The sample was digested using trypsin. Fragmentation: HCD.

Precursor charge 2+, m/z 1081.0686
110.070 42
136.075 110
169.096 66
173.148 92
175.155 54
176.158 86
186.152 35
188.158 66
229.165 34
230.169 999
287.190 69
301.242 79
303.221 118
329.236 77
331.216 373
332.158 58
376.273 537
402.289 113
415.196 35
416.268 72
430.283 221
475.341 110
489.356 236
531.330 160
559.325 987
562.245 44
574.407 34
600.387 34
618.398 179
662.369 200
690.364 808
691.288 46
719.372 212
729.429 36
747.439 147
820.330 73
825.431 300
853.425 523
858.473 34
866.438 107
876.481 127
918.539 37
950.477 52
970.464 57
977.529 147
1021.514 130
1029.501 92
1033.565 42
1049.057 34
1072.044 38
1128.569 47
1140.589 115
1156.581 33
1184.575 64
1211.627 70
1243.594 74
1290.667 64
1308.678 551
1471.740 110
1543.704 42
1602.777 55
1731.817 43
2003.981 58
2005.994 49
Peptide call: [TMT6plex]-VSTSDFYVDENTVVK[TMT6plex] (confidence 0.99)
PTMs: a TMT 6/10/11-plex tag on the N-terminus and a TMT 6/10/11-plex tag on K15
Formula: C91[13C]8H155N19[15N]2O32
Calculated mass: 2160.1356 Da
Intensity explained: 27%
Order not fixed by the main ion series: T3-D5, E10-T12
Peak identities: 136.075 -> Y immonium, 230.169 -> tag ion, 301.242 -> a1, 329.236 -> b1, 376.273 -> y1, 416.268 -> b2, 475.341 -> y2, 574.407 -> y3, 719.372 -> b5, 866.438 -> b6, 918.539 -> y6, 1029.501 -> b7, 1033.565 -> y7, 1128.569 -> b8, 1243.594 -> b9
Looks chimeric with: [TMT6plex]-TVEMYPAYTEEELK[TMT6plex] (2+, m/z 1081.05): 430.283 -> b2, 489.356 -> y2, 559.325 -> b3, 618.398 -> y3, 690.364 -> b4, 747.439 -> y4, 853.425 -> b5, 876.481 -> y5, 950.477 -> b6, 977.529 -> y6, 1021.514 -> b7, 1140.589 -> y7, 1184.575 -> b8, 1211.627 -> y8, 1308.678 -> y9, 1471.740 -> y10, 1543.704 -> b11, 1602.777 -> y11, 1731.817 -> y12